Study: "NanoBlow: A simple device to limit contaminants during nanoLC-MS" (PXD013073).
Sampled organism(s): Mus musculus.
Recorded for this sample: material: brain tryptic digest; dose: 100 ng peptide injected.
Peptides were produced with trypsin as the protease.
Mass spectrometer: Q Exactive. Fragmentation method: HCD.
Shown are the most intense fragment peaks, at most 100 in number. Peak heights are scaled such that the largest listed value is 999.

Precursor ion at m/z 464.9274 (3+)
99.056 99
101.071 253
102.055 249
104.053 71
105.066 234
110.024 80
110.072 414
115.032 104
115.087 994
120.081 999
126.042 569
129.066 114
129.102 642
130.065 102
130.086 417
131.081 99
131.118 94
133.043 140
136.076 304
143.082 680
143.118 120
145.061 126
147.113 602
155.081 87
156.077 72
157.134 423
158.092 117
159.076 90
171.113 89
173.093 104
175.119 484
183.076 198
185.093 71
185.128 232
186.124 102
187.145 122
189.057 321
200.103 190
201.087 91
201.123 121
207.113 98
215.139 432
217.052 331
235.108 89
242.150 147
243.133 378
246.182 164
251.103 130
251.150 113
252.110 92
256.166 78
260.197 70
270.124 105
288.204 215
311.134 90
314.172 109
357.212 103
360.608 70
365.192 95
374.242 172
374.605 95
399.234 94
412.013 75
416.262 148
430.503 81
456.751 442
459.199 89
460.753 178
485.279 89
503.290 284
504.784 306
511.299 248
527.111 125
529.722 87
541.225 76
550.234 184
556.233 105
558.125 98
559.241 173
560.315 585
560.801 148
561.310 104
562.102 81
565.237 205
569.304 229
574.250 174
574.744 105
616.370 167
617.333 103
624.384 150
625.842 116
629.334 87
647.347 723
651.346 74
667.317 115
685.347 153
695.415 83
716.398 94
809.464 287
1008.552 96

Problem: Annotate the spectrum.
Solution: y1 at 147.11 | y2 at 260.20 | y3 at 374.24 | y4 at 511.30 | y5 at 624.38 | y6 at 695.42 | y7 at 809.46 | y9 at 1008.55 | y9 2+ at 504.78 | y10 2+ at 569.30 | y11 2+ at 625.84 | b2 at 143.08 | b3 at 256.17 | y1-H2O at 129.10 | y1-NH3 at 130.09 | y3-NH3 at 357.21 | y8-NH3 2+ at 460.75 | y11-NH3 2+ at 617.33 | a2 at 115.09 | internal ALE at 314.17 | internal LHN at 365.19 | Imm-Q at 101.07 | Imm-E at 102.06 | Imm-H at 110.07

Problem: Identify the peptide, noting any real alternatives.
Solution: AALEAQNALHNIK
ID confidence: 99%

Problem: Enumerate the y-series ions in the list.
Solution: y1, y2, y3, y4, y5, y6, y7, y9, y10 and y11.

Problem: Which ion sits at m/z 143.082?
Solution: Ion: b2. m/z: 143.082. Corresponds to the first 2 residues (AA), charge 1+.

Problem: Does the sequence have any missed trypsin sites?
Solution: It has none.

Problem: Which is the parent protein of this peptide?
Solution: CUGBP Elav-like family member 2 (Celf2, Q9Z0H4), residues 95 to 107.